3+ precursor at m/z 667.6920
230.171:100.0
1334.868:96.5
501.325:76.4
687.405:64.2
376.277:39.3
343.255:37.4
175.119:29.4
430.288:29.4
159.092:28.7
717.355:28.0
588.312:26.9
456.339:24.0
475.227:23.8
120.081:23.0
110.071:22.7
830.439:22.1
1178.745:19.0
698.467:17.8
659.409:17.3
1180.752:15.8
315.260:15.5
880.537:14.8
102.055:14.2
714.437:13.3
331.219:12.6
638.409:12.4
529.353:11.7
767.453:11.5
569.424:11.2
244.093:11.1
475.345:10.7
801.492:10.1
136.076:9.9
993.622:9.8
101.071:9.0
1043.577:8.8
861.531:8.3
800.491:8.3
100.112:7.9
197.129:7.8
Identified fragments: 175.119 = y1; 475.227 = y4; 588.312 = y5; 717.355 = y6; 830.439 = y7; 331.219 = b1; 430.288 = b2; 501.325 = b3; 687.405 = b4; 800.491 = b5; 1043.577 = b7; 659.409 = a4; 101.071 = immonium Q; 102.055 = immonium E; 159.092 = immonium W; 230.171 = tag ion
Likeliest peptide: [TMT6plex]-TVAWLNEQLELGNER
Est. probability: 99%
Calculated monoisotopic mass: 2000.0530 Da
Precursor mass error: +0.6 ppm
Matched intensity: 52%
Source protein: Dual specificity protein phosphatase 6 (DUSP6, Q16828)
Location: 19-33
Protein's organism: Homo sapiens
Neutral mass: 2000.054 Da
Residues whose order the peaks leave open: N6-E7, G12-E14

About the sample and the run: The sample comes from Homo sapiens. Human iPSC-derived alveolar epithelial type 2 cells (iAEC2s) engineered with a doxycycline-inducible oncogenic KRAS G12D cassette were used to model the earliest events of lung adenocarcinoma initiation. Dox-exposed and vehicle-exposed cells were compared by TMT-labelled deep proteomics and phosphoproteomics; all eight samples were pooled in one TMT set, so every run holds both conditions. Conditions of this sample: strain: iPSC line with NKX2-1 GFP and SFTPC tdTomato reporters; material: iPSC-derived alveolar epithelial type 2 cells; genotype: doxycycline-inducible KRAS G12D in AAVS1; extract: whole proteome; tmt mix: doxycycline vs vehicle. For digestion, trypsin was used. Data acquired on Q Exactive HF-X. Peaks come from MaxQuant's processed lists, in which most multiply charged fragments are given as 1+.